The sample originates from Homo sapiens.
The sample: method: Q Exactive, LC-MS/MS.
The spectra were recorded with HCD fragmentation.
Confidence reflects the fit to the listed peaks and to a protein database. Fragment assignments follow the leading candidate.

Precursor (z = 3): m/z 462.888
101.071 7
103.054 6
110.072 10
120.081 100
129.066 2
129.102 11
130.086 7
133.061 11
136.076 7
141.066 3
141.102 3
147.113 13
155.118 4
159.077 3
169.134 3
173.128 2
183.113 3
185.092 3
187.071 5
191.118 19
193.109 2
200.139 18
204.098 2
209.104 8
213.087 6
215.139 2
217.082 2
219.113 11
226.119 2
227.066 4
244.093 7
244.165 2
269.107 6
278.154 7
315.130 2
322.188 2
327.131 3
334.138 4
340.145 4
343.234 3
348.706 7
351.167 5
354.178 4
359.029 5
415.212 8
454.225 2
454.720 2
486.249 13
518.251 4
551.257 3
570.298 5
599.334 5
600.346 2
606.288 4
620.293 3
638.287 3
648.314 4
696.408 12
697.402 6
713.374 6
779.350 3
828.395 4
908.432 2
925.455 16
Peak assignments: [(101.071, "Q immonium"), (110.072, "H immonium"), (120.081, "F immonium"), (129.102, "y1-H2O"), (130.086, "y1-NH3"), (147.113, "y1"), (159.077, "internal AD-CO"), (185.092, "internal PD-CO"), (187.071, "internal AD"), (191.118, "a2"), (209.104, "internal AH"), (213.087, "internal PD"), (219.113, "b2"), (226.119, "internal QP"), (244.093, "internal DQ"), (269.107, "internal HM"), (278.154, "y2"), (315.130, "internal ADQ"), (322.188, "internal IAH"), (327.131, "internal PDN"), (334.138, "b3"), (340.145, "internal AHM"), (415.212, "y3"), (454.225, "y8-H2O^2"), (454.720, "y8-NH3^2"), (486.249, "y4"), (518.251, "y9-H2O^2"), (599.334, "y5"), (620.293, "y11^2"), (648.314, "internal PDNIAH"), (713.374, "y6"), (828.395, "y7"), (908.432, "y8-NH3"), (925.455, "y8")]
Best match: FADQPDNIAHMK - 0.99
Modified residues: none | Molecular formula: C60H91N17O19S | Precursor neutral mass: 1385.642 Da | Order not shown by the fragments: none